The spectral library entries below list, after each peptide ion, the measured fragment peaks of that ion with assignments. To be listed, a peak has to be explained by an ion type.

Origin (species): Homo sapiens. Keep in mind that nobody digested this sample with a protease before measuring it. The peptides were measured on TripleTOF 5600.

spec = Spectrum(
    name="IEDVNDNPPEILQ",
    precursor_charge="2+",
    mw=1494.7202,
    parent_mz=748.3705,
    msms=[(130.0500, 17, "y1-NH3"), (147.0750, 26, "y1"), (260.1580, 21, "y2"), (324.1590, 19, "int(PPE)"), (358.1600, 14, "b3"), (429.2300, 26, "a4"), (437.2440, 14, "int(PPEI)"), (444.1770, 12, "int(DVND)"), (457.2310, 16, "b4"), (550.3200, 20, "int(PPEIL)"), (599.3580, 13, "y5"), (696.3960, 100, "y6"), (783.3270, 22, "b7-NH3"), (800.3420, 10, "b7"), (810.4230, 11, "y7"), (897.4000, 15, "b8"), (1106.4800, 13, "b10-NH3"), (1123.5050, 16, "b10"), (1219.5900, 10, "b11-NH3"), (1236.6071, 18, "b11"), (1349.6670, 21, "b12")]
)
Posterior probability: 99%